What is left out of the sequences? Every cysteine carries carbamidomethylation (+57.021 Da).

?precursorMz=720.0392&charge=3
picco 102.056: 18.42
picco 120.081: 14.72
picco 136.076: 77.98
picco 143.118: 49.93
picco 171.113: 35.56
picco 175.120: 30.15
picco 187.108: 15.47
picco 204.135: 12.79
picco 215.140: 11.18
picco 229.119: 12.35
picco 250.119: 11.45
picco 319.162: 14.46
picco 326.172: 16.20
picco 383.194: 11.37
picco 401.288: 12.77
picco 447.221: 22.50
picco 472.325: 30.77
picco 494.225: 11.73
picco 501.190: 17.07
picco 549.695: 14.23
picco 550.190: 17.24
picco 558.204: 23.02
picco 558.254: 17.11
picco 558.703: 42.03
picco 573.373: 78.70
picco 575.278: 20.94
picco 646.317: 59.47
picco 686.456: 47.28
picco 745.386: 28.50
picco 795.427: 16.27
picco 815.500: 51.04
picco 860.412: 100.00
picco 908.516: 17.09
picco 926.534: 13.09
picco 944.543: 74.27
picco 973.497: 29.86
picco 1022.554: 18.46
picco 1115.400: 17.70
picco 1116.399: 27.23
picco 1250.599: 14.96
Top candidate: GLEGPLDLINYIDVAQQDGK (99%)
Calculated monoisotopic mass: 2157.0954 Da
Precursor mass error: +0.2 ppm
From protein: Integrin beta-1-binding protein 1 (ITGB1BP1, O14713)
Protein positions: 81-100
Organism: Homo sapiens
Observed mass: 2157.096 Da
Order taken from the database: G1-L2, E3-L8, G19-K20
Peak labels:
picco 102.056: 18.42 (immonium E)
picco 120.081: 14.72 (?)
picco 136.076: 77.98 (immonium Y)
picco 143.118: 49.93 (a2)
picco 171.113: 35.56 (b2)
picco 175.120: 30.15 (?)
picco 187.108: 15.47 (y2-NH3)
picco 204.135: 12.79 (y2)
picco 215.140: 11.18 (?)
picco 229.119: 12.35 (int LD)
picco 250.119: 11.45 (?)
picco 319.162: 14.46 (y3)
picco 326.172: 16.20 (int PLD)
picco 383.194: 11.37 (int GPLD)
picco 401.288: 12.77 (?)
picco 447.221: 22.50 (y4)
picco 472.325: 30.77 (?)
picco 494.225: 11.73 (?)
picco 501.190: 17.07 (?)
picco 549.695: 14.23 (?)
picco 550.190: 17.24 (?)
picco 558.204: 23.02 (?)
picco 558.254: 17.11 (y5-NH3)
picco 558.703: 42.03 (?)
picco 573.373: 78.70 (?)
picco 575.278: 20.94 (y5)
picco 646.317: 59.47 (y6)
picco 686.456: 47.28 (?)
picco 745.386: 28.50 (y7)
picco 795.427: 16.27 (b8)
picco 815.500: 51.04 (?)
picco 860.412: 100.00 (y8)
picco 908.516: 17.09 (b9)
picco 926.534: 13.09 (?)
picco 944.543: 74.27 (?)
picco 973.497: 29.86 (y9)
picco 1022.554: 18.46 (b10)
picco 1115.400: 17.70 (?)
picco 1116.399: 27.23 (?)
picco 1250.599: 14.96 (y11)

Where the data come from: The biological material was derived from Homo sapiens. Recorded for this sample: material: kidney tissue; method: LC-MS/MS, Q Exactive HF. Proteins were cut into peptides with trypsin. Peptide fragmentation: HCD.